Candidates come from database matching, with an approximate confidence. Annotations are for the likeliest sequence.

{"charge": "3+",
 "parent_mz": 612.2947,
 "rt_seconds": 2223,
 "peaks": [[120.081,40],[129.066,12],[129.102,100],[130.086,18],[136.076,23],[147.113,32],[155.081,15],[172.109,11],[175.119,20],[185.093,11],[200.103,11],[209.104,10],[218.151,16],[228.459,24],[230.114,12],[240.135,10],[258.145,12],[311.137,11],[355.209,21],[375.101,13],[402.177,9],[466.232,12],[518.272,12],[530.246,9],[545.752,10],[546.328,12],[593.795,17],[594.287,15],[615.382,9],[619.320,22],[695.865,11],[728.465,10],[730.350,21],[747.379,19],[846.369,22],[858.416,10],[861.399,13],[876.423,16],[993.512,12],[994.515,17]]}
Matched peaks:
- y1+ +R, 175.119
- y6+, 846.369
- b7+, 747.379
- b8+ +E, 876.423
- b5-NH3+, 530.246
- b7-NH3+, 730.350
- b8-H2O+, 858.416
- imm(F), 120.081
Peptide call: MASTRSIELEHFEER [very likely, 90%]
Monoisotopic mass: 1833.8679 Da | Intensity explained: 22% | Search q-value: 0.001 | Protein: Serine/threonine-protein kinase DCLK2 (DCLK2, Q8N568) | Residues: 1-15 | Measured neutral mass: 1833.862 Da | Order not shown by the fragments: M1-I7, E10-E14

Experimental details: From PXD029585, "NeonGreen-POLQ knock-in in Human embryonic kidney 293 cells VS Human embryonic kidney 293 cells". Biological source: Homo sapiens. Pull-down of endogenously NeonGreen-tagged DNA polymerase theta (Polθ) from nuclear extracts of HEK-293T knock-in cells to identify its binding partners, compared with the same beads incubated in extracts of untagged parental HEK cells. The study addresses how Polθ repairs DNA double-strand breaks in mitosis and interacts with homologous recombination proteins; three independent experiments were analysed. Recorded for this sample: strain: HEK-293T; material: nuclear extract; extract: mNeonGreen-Trap immunoprecipitation. The enzyme used for digestion was trypsin. Run on Orbitrap Exploris 480, fragmented with HCD.